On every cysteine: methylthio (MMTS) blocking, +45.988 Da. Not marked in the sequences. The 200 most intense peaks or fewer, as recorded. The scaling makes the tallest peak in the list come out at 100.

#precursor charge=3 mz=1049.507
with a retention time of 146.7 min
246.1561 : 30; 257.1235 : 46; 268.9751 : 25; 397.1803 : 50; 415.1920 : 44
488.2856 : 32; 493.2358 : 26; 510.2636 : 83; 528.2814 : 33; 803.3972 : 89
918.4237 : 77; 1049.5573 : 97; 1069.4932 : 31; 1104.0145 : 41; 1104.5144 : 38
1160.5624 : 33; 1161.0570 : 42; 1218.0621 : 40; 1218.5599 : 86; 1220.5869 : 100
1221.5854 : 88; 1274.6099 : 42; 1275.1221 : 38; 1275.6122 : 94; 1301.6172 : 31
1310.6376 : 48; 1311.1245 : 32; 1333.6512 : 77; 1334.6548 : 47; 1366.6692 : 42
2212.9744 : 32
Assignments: y2 246.1561, internal AGQ 257.1235, b5-H2O 397.1803, b5 415.1920, y4 488.2856, b6-H2O 510.2636, b6 528.2814, y6 803.3972, y7 918.4237, y20++ 1104.0145, y20++ 13C 1104.5144, y21++ 1160.5624, y21++ 13C 1161.0570, y22++ 1218.0621, y22++ 13C 1218.5599, y10 1220.5869, y10 13C 1221.5854, y23++ 1274.6099, y23++ 13C 1275.1221, y24-NH3++ 1301.6172, y11 1333.6512, y11 13C 1334.6548, y25++ 1366.6692
Best candidate: SAAGQLALDLANSGDESNVISSKDWELEAR
Est. probability: 0.90
Not ruled out: none close
Modifications: none
Monoisotopic mass: 3145.5164 Da
Intensity explained: 76%
Organism: Saccharomyces cerevisiae

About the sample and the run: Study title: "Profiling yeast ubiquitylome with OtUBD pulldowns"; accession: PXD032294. The sample comes from Saccharomyces cerevisiae. Recorded for this sample: material: whole cell lysate, affinity pulldown eluate; medium: YPD; time: mid-exponential phase. The proteins had been digested by trypsin. What were the spectra measured on? Q Exactive.